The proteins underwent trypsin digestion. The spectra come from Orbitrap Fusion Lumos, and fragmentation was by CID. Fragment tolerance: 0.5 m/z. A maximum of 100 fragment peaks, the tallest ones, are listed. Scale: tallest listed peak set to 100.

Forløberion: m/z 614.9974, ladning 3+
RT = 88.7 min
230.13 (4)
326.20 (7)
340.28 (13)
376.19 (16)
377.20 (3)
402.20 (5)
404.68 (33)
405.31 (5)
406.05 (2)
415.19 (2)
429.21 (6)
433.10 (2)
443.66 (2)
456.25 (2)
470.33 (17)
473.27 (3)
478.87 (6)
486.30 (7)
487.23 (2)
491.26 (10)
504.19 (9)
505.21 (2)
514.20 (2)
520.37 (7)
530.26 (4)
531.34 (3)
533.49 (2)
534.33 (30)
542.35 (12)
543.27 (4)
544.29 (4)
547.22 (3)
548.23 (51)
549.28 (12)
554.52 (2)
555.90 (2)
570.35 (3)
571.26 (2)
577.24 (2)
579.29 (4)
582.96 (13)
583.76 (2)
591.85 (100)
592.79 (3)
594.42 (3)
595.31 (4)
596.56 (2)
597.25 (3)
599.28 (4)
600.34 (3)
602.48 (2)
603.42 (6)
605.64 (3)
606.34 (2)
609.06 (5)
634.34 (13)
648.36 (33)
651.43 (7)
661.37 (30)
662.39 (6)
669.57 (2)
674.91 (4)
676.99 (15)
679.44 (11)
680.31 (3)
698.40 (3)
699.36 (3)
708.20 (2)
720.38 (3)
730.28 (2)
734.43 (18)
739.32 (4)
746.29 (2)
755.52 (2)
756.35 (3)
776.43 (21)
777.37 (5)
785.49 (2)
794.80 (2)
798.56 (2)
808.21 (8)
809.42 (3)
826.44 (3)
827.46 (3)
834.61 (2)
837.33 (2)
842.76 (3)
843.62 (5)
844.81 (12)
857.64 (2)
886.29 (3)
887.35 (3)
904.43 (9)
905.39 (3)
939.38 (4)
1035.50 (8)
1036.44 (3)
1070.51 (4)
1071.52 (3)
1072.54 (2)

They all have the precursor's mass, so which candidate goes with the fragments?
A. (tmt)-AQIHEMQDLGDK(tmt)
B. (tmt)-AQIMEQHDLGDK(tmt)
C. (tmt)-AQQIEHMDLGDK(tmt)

Answer A: (tmt)-AQIHEMQDLGDK(tmt). Number of matched b and y ions: 23 for A, 14 for B and 12 for C.

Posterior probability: 99%
Peak annotations: 340.28 = b4 2+, 376.19 = y1, 377.20 = y1 M+1, 404.68 = b5 2+, 429.21 = b2, 470.33 = b6 2+, 473.27 = y2-H2O, 491.26 = y2, 530.26 = y3-H2O, 534.33 = b7 2+, 542.35 = b3, 543.27 = b3 M+1, 548.23 = y3, 549.28 = y3 M+1, 582.96 = y8 2+ or b8-H2O 2+, 591.85 = b8 2+, 648.36 = b9 2+, 661.37 = y4, 676.99 = b10 2+, 679.44 = b4, 680.31 = b4 M+1, 734.43 = b11 2+, 776.43 = y5, 777.37 = y5 M+1, 904.43 = y6, 905.39 = y6 M+1, 939.38 = b6, 1035.50 = y7, 1036.44 = y7 M+1